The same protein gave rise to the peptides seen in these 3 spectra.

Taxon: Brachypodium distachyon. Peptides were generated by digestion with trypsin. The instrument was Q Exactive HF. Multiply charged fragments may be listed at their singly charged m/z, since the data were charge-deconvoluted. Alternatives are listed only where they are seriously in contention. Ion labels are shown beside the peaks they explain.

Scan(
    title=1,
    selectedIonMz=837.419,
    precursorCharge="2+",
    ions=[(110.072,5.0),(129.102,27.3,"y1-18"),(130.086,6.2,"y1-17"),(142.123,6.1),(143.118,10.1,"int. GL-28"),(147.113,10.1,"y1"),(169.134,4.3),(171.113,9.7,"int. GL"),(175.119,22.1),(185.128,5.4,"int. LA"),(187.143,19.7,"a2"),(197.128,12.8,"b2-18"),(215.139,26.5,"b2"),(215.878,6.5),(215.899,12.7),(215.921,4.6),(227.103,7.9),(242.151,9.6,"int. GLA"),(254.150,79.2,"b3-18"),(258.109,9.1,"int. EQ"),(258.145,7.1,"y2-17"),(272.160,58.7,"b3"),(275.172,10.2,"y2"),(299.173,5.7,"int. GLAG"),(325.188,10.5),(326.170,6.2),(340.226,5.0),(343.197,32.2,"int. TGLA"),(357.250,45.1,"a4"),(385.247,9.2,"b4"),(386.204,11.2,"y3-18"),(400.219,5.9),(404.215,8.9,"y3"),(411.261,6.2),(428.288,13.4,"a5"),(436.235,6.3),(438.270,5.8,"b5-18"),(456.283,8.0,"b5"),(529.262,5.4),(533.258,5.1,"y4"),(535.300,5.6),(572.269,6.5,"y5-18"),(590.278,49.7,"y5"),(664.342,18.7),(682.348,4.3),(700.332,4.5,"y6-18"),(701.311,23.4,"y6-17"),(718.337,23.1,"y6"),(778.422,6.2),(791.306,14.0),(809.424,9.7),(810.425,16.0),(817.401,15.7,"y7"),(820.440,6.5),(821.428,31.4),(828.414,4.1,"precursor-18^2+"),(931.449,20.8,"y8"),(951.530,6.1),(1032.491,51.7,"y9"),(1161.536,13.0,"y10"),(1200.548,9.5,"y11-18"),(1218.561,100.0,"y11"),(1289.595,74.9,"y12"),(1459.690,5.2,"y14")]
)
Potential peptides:
1. LTGLAGETNVQGEEQK (99%)

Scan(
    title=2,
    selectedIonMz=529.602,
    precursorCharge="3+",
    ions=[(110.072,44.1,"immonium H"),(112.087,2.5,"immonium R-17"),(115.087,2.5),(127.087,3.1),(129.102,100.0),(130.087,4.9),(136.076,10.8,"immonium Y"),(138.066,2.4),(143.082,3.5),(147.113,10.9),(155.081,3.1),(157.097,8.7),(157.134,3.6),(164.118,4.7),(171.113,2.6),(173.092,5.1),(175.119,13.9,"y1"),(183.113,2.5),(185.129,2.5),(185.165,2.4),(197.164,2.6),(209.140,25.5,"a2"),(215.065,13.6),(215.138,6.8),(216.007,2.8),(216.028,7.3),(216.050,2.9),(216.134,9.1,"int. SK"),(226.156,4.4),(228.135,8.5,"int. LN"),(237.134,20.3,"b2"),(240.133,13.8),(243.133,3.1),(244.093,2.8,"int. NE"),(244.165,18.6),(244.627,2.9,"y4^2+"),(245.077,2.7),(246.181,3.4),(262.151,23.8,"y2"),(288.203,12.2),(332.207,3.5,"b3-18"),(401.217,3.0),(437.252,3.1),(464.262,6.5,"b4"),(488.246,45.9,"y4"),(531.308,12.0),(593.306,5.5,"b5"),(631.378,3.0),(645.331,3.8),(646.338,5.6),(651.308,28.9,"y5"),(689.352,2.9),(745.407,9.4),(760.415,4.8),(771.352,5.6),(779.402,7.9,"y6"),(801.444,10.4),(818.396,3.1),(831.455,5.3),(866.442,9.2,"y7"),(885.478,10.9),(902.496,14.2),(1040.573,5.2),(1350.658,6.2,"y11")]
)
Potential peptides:
1. HVLNEQSKYPESR (99%)

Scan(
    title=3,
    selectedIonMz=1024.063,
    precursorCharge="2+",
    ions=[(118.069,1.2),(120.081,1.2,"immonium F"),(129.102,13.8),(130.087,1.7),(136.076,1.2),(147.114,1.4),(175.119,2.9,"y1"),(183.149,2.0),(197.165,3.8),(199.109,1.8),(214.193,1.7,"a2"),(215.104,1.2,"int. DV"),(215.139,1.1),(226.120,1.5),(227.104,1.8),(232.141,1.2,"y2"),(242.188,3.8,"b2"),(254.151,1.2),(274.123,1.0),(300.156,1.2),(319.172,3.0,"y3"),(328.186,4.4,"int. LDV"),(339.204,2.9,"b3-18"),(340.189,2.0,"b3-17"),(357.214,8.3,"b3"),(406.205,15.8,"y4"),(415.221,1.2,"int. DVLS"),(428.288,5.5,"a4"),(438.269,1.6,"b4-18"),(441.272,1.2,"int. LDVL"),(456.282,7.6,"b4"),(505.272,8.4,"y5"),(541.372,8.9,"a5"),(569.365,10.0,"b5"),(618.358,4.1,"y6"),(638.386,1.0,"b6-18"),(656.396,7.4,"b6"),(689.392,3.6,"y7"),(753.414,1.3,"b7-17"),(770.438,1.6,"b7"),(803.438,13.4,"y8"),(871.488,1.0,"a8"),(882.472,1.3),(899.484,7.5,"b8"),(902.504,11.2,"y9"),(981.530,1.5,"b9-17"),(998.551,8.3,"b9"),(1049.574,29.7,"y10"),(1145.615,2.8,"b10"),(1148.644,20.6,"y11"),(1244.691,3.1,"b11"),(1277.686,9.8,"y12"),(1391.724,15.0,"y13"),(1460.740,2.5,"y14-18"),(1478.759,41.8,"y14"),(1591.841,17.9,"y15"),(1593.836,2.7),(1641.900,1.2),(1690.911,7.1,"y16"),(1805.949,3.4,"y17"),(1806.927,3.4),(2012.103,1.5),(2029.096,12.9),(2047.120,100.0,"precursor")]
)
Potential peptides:
1. KLDVLSNEVFVNALVSSGR (99%)

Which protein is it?
Fructose-1,6-bisphosphatase, cytosolic (LOC100821589, I1HTQ8).

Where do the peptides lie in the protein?
HVLNEQSKYPESR (18-30), LTGLAGETNVQGEEQK (59-74), KLDVLSNEVFVNALVSSGR (75-93).

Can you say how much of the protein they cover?
Residues covered: 48; residues in the protein: 343; coverage: 14%.